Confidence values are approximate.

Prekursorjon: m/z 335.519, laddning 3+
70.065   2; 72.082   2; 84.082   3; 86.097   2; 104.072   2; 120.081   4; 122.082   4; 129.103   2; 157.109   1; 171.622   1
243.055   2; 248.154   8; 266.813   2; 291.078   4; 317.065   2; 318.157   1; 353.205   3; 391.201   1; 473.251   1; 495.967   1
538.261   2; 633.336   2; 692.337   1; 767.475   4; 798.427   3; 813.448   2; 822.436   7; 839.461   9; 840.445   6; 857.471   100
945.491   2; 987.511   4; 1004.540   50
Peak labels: 538.26 -> y4, 318.16 -> y5++ +P, 692.34 -> y6 +G, 157.11 -> b2++ +RR, 839.46 -> b7, 353.21 -> b3-NH3, 822.44 -> b7-NH3, 1004.54 -> prec, 70.07 -> imm(P), 120.08 -> imm(F)
Possible identities:
1. RRGPTRDF [strong]
Mods: none
Monoisotopic mass: 1003.5312 Da
Intensity explained: 34%
Backbone bonds with an ion: 4 of 7
Observed mass: 1003.535 Da
Order not fixed by the main ion series: T5-D7

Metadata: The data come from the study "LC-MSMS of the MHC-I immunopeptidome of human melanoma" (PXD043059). The sample is from Homo sapiens. The sample: extract: MHC class I immunoprecipitated peptides. Proteolytic digestion was not part of the sample preparation. For these measurements the instrument was orbitrap.